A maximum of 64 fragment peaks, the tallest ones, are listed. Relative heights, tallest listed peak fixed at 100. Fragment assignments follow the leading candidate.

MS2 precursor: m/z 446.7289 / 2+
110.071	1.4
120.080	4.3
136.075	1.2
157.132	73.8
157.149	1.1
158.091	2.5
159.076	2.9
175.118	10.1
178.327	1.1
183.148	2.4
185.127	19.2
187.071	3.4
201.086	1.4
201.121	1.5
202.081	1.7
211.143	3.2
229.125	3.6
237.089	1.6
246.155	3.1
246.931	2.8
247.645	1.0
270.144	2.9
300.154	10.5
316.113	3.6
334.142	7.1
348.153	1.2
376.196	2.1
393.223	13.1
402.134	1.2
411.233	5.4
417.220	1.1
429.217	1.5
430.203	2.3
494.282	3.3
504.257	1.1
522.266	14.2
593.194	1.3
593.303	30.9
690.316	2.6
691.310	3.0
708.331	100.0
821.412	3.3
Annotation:
* 120.080 = imm. F
* 157.132 = a2
* 158.091 = y1-NH3
* 159.076 = int DA-CO
* 175.118 = y1
* 185.127 = b2
* 187.071 = int DA
* 201.086 = int AE
* 246.155 = y2
* 300.154 = b3
* 316.113 = int DAE
* 348.153 = int AEF
* 376.196 = y3-NH3
* 393.223 = y3
* 504.257 = y4-H2O
* 522.266 = y4
* 593.303 = y5
* 690.316 = y6-H2O
* 691.310 = y6-NH3
* 708.331 = y6
* 821.412 = y7
Peptide candidates: {"ALDAEFAR": 0.99}
Modified residues: none | Formula: C39H61N11O13 | Precursor error: -2.0 ppm | Intensity explained: 86% | Bonds covered: 7 of 7 | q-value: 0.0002 | Stretches of unproven order: none

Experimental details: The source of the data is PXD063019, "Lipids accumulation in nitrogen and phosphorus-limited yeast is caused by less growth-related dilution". Organisms in this study: Yarrowia lipolytica and Rhodotorula toruloides. Sample conditions: strain: IFO0880; material: cells; method: label-free data-dependent acquisition, Orbitrap Fusion Lumos. Proteins were subjected to digestion with trypsin. Fragmentation = HCD.